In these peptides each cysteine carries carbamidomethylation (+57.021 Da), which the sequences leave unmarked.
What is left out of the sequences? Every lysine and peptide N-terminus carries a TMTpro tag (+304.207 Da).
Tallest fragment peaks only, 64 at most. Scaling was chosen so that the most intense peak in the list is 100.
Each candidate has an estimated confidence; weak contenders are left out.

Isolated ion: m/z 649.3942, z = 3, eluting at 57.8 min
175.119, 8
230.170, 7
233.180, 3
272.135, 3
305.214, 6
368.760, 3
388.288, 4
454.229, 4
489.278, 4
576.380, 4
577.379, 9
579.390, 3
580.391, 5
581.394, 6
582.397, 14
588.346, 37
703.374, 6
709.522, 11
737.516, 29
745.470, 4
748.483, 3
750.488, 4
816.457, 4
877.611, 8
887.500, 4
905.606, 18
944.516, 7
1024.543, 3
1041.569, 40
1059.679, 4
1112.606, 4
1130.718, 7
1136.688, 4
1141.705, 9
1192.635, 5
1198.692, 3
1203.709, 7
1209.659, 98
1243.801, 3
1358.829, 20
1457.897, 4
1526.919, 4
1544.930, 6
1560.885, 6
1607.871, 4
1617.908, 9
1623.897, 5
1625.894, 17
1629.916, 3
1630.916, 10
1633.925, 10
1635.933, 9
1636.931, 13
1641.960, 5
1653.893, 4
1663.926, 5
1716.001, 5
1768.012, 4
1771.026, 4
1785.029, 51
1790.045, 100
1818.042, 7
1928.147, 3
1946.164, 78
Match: KPAPGALDVSLNR
Estimated confidence: very strong, 99%
Alternative assignments: none found
Mods: only the fixed ones | Theoretical neutral mass: 1945.1606 Da | Intensity explained: 54% | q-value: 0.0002 | Observed mass: 1945.161 Da
Interpreted peaks: 175.119: y1, 272.135: y2-NH3, 305.214: whole tag, 454.229: internal-PGALD, 489.278: y4, 588.346: y5, 703.374: y6, 709.522: a1, 737.516: b1, 816.457: y7, 877.611: a3, 887.500: y8, 905.606: b3, 944.516: y9, 1024.543: y10-NH3, 1041.569: y10, 1059.679: b5, 1112.606: y11, 1130.718: b6, 1192.635: y12-NH3, 1209.659: y12, 1243.801: b7, 1358.829: b8, 1457.897: b9, 1526.919: b10-H2O, 1544.930: b10, 1946.164: precursor

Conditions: Sample: Rattus norvegicus. The sample: material: hippocampus; time: young adult (8 weeks old at start); tmt mix: ethanol gavage and water gavage rats; fraction: 12. Enzyme used for proteolysis: trypsin. Spectra from Q Exactive HF.